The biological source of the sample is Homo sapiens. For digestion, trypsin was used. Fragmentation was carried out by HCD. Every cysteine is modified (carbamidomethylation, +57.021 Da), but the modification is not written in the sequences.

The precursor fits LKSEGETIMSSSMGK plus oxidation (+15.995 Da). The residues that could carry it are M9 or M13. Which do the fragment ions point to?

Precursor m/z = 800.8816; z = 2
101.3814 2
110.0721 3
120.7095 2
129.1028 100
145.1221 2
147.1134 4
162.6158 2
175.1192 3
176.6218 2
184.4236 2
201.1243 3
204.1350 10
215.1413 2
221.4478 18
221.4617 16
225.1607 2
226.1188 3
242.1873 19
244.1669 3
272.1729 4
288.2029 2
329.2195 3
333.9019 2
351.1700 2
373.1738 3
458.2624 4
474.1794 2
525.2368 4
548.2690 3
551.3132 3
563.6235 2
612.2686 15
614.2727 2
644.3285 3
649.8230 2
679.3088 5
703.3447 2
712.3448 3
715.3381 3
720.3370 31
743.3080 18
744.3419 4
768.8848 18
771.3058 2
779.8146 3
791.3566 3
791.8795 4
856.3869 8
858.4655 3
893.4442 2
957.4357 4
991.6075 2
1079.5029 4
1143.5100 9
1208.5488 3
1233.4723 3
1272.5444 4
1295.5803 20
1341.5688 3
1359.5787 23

y3 at 351.1700, y5 at 525.2368 and y6 at 612.2686 can be matched with the modification on M13, but not with it on M9. Modified at M13: LKSEGETIMSSSM[+15.9949]GK.

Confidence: 0.99
Peak labels:
129.1028  y1-H2O
1359.5787  y13
1295.5803  y13-CH4SO
242.1873  b2
743.3080  y7
768.8848  parent-CH4SO^2
612.2686  y6
204.1350  y2
1143.5100  y11
856.3869  y8
679.3088  y7-CH4SO
957.4357  y9
791.8795  parent-H2O^2
458.2624  b4
744.3419  y14^2
147.1134  y1
1272.5444  y12
1079.5029  y11-CH4SO
525.2368  y5
858.4655  b8
1341.5688  y13-H2O
1208.5488  y12-CH4SO
712.3448  y14-CH4SO^2
329.2195  b3
644.3285  b6
548.2690  y6-CH4SO
351.1700  y3
893.4442  y9-CH4SO
225.1607  b2-NH3